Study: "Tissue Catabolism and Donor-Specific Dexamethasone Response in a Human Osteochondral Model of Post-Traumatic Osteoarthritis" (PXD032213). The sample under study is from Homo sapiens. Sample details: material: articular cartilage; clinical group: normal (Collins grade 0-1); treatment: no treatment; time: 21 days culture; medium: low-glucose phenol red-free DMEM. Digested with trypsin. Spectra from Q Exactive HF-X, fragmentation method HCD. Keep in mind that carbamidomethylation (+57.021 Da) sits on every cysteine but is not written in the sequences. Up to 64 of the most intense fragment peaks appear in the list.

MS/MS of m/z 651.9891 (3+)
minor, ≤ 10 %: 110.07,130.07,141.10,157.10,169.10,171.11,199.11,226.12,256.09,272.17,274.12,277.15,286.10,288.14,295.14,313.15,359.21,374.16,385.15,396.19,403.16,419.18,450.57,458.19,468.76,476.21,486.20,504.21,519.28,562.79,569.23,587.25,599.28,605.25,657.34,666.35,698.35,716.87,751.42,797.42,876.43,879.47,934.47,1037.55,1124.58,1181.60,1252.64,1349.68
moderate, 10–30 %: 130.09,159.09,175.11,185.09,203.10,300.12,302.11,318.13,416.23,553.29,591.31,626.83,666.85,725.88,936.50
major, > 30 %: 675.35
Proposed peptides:
  TTDWTPAGSTGQVVHGSPR (prob. 99%)
Modifications: none
Molecular formula: C83H128N26O29
Monoisotopic mass: 1952.9341 Da
Share of listed intensity explained: 86%
Bonds covered: 15 of 18
Protein match: Cartilage intermediate layer protein 1 (CILP, O75339)
Position in protein: 96-114
Measured neutral mass: 1952.945 Da
Assigned peaks: {"272.17": "y2", "359.21": "y3", "416.23": "y4", "553.29": "y5", "277.15": "y5²⁺", "751.42": "y7", "879.47": "y8", "936.50": "y9", "468.76": "y9²⁺", "1037.55": "y10", "519.28": "y10²⁺", "1124.58": "y11", "562.79": "y11²⁺", "1181.60": "y12", "591.31": "y12²⁺", "1252.64": "y13", "626.83": "y13²⁺", "675.35": "y14²⁺", "725.88": "y15²⁺", "876.43": "y17²⁺", "203.10": "b2", "318.13": "b3", "504.21": "b4", "605.25": "b5", "666.35": "y14-H2O²⁺", "716.87": "y15-H2O²⁺", "185.09": "b2-H2O", "300.12": "b3-H2O", "486.20": "b4-H2O", "587.25": "b5-H2O", "175.11": "a2", "476.21": "a4", "141.10": "int PA-CO", "169.10": "int PA", "171.11": "int TP-CO", "199.11": "int TP", "226.12": "int PAG", "274.12": "int DW-CO", "288.14": "int WT", "302.11": "int DW", "313.15": "int PAGS", "385.15": "int TDW-H2O", "403.16": "int TDW", "110.07": "imm. H", "159.09": "imm. W", "666.85": "y14-H2O²⁺ isotope"}